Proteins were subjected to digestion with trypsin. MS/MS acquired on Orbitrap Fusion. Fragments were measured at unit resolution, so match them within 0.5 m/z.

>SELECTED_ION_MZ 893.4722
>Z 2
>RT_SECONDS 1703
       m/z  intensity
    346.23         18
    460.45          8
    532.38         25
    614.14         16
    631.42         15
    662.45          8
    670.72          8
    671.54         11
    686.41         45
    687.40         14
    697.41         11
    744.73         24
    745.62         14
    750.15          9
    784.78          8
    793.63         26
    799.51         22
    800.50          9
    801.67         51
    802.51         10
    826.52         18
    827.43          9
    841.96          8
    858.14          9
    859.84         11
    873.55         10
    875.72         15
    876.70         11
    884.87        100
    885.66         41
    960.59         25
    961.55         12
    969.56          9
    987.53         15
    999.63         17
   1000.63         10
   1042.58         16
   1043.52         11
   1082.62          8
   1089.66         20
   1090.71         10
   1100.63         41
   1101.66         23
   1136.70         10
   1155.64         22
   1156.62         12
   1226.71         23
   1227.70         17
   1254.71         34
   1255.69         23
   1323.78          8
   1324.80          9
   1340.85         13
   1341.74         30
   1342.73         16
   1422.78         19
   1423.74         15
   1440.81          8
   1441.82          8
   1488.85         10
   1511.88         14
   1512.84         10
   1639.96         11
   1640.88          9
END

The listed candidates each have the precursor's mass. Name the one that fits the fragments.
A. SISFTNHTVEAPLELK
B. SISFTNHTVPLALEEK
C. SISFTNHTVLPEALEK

Candidate C, SISFTNHTVLPEALEK. Matching b and y ions: 8 for A, 7 for B and 10 for C.

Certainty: 99%
Peak assignments:
  460.45 y4
  686.41 y6
  687.40 y6 iso1
  750.15 y13²⁺
  793.63 y14²⁺
  799.51 y7
  800.50 y7 iso1
  884.87 precursor-H2O²⁺
  969.56 b9-H2O
  987.53 b9
  999.63 y9
  1000.63 y9 iso1
  1082.62 b10-H2O
  1100.63 b10
  1101.66 b10 iso1
  1136.70 y10
  1639.96 b15
  1640.88 b15 iso1